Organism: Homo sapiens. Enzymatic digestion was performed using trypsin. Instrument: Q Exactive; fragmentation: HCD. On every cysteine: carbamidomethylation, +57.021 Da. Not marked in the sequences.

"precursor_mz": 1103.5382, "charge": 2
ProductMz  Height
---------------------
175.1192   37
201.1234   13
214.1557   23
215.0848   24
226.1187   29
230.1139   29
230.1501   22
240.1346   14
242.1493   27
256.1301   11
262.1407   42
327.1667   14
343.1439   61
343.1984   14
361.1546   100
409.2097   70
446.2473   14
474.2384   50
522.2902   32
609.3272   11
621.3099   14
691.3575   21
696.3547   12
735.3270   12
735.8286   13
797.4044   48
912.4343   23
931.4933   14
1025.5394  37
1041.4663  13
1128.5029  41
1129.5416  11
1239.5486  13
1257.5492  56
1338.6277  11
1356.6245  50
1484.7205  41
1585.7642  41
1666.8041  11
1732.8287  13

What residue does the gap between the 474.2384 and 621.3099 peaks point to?
For a gap of 147.0715, the match is phenylalanine (F), with residue mass 147.0684.

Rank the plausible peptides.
{"MTQLFTKVESEDTSSLFDK": "99%"}

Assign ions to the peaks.
201.1234: int SL, 214.1557: int QL-CO, 215.0848: b2-H2O+, 230.1139: int TQ, 230.1501: int TK, 242.1493: int QL, 262.1407: y2+, 343.1439: b3-H2O+, 343.1984: int TQL, 361.1546: b3+, 409.2097: y3+, 446.2473: a4+, 474.2384: b4+, 522.2902: y4+, 609.3272: y5+, 621.3099: b5+, 696.3547: y6+, 797.4044: y7+, 912.4343: y8+, 1041.4663: y9+, 1128.5029: y10+, 1239.5486: y11-H2O+, 1257.5492: y11+, 1356.6245: y12+, 1484.7205: y13+, 1585.7642: y14+, 1732.8287: y15+

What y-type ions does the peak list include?
y2, y3, y4, y5, y6, y7, y8, y9, y10, y11, y12, y13, y14 and y15.

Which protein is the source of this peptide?
Hypoxia-inducible factor 1-alpha (HIF1A, Q16665), residues 371 to 389.

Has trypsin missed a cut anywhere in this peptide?
The peptide has 1, after K7.

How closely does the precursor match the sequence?
The computed m/z is 1103.5328; the error is therefore +4.9 ppm.